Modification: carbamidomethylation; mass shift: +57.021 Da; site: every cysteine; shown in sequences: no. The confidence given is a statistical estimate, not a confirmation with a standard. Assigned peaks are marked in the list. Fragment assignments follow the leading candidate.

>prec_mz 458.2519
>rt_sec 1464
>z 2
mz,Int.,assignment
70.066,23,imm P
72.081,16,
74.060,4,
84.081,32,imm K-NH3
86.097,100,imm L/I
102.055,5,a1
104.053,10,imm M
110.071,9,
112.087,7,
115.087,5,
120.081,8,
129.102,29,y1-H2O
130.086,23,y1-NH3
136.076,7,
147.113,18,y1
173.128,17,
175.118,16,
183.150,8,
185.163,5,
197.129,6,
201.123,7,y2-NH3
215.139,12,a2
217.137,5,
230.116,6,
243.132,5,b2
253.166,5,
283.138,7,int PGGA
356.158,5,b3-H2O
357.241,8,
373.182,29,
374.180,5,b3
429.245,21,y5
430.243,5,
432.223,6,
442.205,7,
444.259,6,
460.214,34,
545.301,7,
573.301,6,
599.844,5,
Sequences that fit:
* ELMIPGGAK (98%)
Modified residues: none
Calculated mass: 914.4895 Da
Precursor error: -0.3 ppm
Share of listed intensity explained: 56%
Bonds covered: 4 of 8
From protein: Dihydropyrimidinase-related protein 5 (Dpysl5, Q9EQF6)
Organism: Mus musculus
Order taken from the database: E1-L2, P5-A8

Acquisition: The analysed material came from Mus musculus. The sample: strain: C57BL/6J; material: retina; extract: global proteome (no glycan enrichment). Proteolytic enzyme: trypsin. Which instrument and fragmentation? LTQ Orbitrap Velos and HCD.